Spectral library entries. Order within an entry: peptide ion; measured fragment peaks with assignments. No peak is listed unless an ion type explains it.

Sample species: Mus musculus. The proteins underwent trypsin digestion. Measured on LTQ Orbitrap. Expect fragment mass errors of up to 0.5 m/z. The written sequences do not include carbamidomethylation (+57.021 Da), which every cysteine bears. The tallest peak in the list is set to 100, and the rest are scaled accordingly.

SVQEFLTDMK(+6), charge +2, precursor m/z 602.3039
284.23 9 y2
399.35 22 y3
444.29 7 b4
500.25 74 y4
501.05 23 y4 13C
509.23 100 y8 2+
593.55 39 p-H2O 2+
613.41 13 y5
704.33 16 b6
760.62 26 y6
787.39 10 b7-H2O
805.29 26 b7
889.65 29 y7
920.51 11 b8
999.49 10 y8-H2O
1017.61 46 y8
Chance of being right: 99%

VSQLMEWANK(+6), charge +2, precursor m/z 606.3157
249.10 5 y2-H2O
267.28 5 y2
428.32 17 b4
504.23 15 y8-H2O 2+
513.41 13 y8 2+
524.26 17 y4
541.18 10 b5-H2O
559.25 15 b5
560.36 7 b5 13C
597.23 100 p-H2O 2+
653.26 15 y5
688.19 13 b6
784.28 23 y6
785.29 8 y6 13C
897.41 15 y7
945.29 7 b8
Chance of being right: 99%

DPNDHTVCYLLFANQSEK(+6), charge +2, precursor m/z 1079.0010
611.38 3 y5
682.55 6 y6
761.44 3 b7-H2O
779.52 2 b7
829.47 11 y7
858.54 6 y14 2+
916.04 7 y15 2+
942.56 7 y8
973.09 9 y16 2+
1012.74 30 y17-H2O 2+
1021.68 100 y17 2+
1055.65 4 y9
1215.49 6 b10
1218.77 3 y10
1328.59 7 b11
1360.71 3 y11-H2O
1378.80 12 y11
1475.73 9 b12
1546.69 5 b13
1578.97 5 y13
1715.80 3 y14
Chance of being right: 99%

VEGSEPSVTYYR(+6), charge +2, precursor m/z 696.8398
229.28 4 b2
286.09 2 b3
344.29 3 y2
373.25 2 b4
446.29 2 y7 2+
474.31 4 a5
484.27 13 b5-H2O
502.30 16 b5
507.48 7 y3
511.04 2 y8 2+
582.94 3 y10 2+
608.44 18 y4
647.39 3 y11 2+
688.02 10 p-H2O 2+
767.37 4 b8-H2O
785.43 4 b8
794.52 3 y6
891.58 100 y7
1020.68 12 y8
1107.71 3 y9
1164.57 30 y10
Chance of being right: 99%

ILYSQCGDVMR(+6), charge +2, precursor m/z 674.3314
227.19 6 b2
390.17 4 b3
411.31 12 y3
436.19 6 y7 2+
477.16 4 b4
526.23 5 y4
552.40 18 y9-H2O 2+
561.12 100 y9 2+
583.23 20 y5
587.36 5 b5-H2O
605.29 8 b5
617.74 6 y10 2+
665.38 28 p-H2O 2+
743.28 38 y6
765.23 7 b6
854.37 4 y7-NH3
871.46 17 y7
937.22 6 b8
940.39 4 y8-H2O
958.33 54 y8
1036.37 8 b9
1121.27 65 y9
Chance of being right: 99%

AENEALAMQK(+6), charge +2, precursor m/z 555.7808
173.18 6 a2
201.15 16 b2
264.34 6 y2-NH3
315.17 6 b3
412.39 37 y3
427.25 6 b4-NH3
444.22 16 b4
483.38 58 y4
484.36 8 y4 13C
515.28 19 b5
547.01 100 p-H2O 2+
596.51 39 y5
628.41 28 b6
667.50 44 y6
681.38 5 b7-H2O
682.31 16 b7-NH3
699.45 21 b7
796.47 10 y7
910.58 73 y8
941.52 6 b9-NH3
958.46 19 b9
Chance of being right: 99%